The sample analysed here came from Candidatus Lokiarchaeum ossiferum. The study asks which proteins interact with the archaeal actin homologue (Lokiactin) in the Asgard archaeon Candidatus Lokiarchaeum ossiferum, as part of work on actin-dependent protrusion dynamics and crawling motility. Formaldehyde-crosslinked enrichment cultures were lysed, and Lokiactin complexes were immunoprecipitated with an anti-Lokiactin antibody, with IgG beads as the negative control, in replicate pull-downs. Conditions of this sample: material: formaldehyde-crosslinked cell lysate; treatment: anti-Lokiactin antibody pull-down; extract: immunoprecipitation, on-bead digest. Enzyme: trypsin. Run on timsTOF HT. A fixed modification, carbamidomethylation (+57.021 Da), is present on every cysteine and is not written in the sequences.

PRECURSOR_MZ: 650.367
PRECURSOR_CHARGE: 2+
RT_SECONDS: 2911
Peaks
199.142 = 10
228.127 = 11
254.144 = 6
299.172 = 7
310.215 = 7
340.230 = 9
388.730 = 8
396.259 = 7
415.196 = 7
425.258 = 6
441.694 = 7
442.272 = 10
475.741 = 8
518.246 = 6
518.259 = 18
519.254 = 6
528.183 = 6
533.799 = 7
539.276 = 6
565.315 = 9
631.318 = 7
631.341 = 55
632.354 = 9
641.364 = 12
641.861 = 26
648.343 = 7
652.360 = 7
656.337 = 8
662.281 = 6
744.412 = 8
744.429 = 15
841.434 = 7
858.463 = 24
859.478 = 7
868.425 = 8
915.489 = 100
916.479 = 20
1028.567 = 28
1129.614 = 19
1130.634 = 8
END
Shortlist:
* GITIGNILGNEAK | 99%
Chemical formula: C56H98N16O19
Monoisotopic mass: 1298.7194 Da
Cleavages seen: 7 of 12
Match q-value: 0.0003
From protein: Ferredoxin--NADP reductase (NEF87_004805, A0ABY6HYA4)
Organism: Candidatus Lokiarchaeum
Observed mass: 1298.719 Da
Peak assignments:
b5 442.272
y5 518.259
b6-17 539.276
y11(2+) 565.315
y6 631.341
p-18(2+) 641.364
p-17(2+) 641.861
b7-17 652.360
y7 744.429
y8-17 841.434
y8 858.463
y9 915.489
y10 1028.567
y11 1129.614